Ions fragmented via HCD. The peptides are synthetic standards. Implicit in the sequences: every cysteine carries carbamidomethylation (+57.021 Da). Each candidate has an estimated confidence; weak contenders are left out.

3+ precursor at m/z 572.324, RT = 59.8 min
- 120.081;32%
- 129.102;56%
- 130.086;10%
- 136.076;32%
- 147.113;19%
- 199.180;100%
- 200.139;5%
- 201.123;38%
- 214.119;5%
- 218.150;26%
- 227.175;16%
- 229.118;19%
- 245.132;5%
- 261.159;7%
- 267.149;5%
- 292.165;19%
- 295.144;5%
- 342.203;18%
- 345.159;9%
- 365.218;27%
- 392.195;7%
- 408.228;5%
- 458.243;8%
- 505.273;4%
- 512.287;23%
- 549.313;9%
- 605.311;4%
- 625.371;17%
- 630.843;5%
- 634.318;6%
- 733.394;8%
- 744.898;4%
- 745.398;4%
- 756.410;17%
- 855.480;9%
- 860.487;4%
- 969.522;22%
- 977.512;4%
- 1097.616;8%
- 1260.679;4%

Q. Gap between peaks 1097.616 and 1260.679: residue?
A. The difference is 163.063, which corresponds to tyrosine (Y), residue mass 163.063.

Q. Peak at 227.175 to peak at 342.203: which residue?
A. Observed difference: 115.028. Matching residue: aspartate (D). Residue mass: 115.027.

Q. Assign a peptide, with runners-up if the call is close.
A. LIDIYKNVMLFFAK
Conf.: very high

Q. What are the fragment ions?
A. a2+ at 199.18 | y1-H2O+ at 129.10 | y2-NH3+ at 201.12 | F immonium at 120.08 | Y immonium at 136.08 | y3+ at 365.22 | y2+ at 218.15 | y4+ at 512.29 | y8+ at 969.52 | internal YK at 292.17 | internal ID at 229.12 | y1+ at 147.11 | b3+ at 342.20 | y5+ at 625.37 | y6+ at 756.41 | b2+ at 227.18 | y1-NH3+ at 130.09 | y7+ at 855.48 | internal NVM at 345.16 | y9++ at 549.31 | internal NVML at 458.24 | y9+ at 1097.62 | internal LF at 261.16 | y2-H2O+ at 200.14 | internal FF at 295.14 | internal LFF at 408.23 | internal NV at 214.12 | internal FF-CO at 267.15 | internal ML at 245.13 | y10++ at 630.84 | y12++ iso1 at 745.40 | y10+ at 1260.68 | b7+ at 860.49 | y12++ at 744.90 | internal YKNV at 505.27

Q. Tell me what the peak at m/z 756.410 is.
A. m/z: 756.410 | Ion: y6+ | Description: the last 6 residues (MLFFAK), charge 1+

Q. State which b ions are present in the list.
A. b2, b3 and b7.

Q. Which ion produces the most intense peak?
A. m/z: 199.180 | Ion: a2+ | Description: the first 2 residues (LI), charge 1+, minus CO

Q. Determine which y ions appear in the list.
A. y1, y2, y3, y4, y5, y6, y7, y8, y9, y10 and y12.